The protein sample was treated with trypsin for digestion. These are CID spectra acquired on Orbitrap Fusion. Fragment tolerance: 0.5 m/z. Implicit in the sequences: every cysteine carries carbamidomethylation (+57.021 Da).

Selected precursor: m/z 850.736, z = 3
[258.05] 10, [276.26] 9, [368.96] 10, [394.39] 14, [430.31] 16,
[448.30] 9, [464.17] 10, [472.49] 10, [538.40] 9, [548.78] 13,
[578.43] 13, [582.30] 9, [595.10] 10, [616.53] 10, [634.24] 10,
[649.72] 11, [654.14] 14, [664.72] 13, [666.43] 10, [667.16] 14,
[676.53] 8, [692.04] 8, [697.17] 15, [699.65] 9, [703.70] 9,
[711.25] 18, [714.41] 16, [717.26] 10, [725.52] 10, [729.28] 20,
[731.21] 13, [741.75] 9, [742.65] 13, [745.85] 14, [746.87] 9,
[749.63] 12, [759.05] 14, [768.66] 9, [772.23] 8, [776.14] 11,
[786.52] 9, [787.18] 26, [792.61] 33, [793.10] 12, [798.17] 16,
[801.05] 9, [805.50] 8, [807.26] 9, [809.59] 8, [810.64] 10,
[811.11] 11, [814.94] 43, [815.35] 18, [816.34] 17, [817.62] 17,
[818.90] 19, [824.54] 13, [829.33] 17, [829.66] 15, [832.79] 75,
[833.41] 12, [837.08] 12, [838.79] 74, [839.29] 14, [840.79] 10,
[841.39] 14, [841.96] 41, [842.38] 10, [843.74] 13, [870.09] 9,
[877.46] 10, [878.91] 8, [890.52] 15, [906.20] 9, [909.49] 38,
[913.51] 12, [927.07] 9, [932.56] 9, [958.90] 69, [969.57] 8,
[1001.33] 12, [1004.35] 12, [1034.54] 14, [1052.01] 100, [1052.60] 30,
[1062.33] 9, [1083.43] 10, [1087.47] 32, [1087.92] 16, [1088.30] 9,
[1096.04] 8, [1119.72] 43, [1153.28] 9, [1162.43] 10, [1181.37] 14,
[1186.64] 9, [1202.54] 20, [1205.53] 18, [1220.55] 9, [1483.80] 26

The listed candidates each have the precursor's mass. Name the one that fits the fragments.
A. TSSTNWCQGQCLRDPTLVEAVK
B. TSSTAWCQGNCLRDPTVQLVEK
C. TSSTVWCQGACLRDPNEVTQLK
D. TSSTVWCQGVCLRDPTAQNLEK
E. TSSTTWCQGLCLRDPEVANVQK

Choice B, TSSTAWCQGNCLRDPTVQLVEK.

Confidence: confident
Explained peaks: y17++ = 1052.01, y16++ = 958.90, y14++ = 814.94, b16-H2O++ = 909.49, y18++ = 1087.47, b21++ = 1202.54, y8 = 913.51, y11++ = 649.72, b6 = 634.24, y5 = 616.53, b3-H2O or y2-H2O = 258.05, y2 or b3 = 276.26, b5 = 448.30, y13++ = 786.52, y15++ = 878.91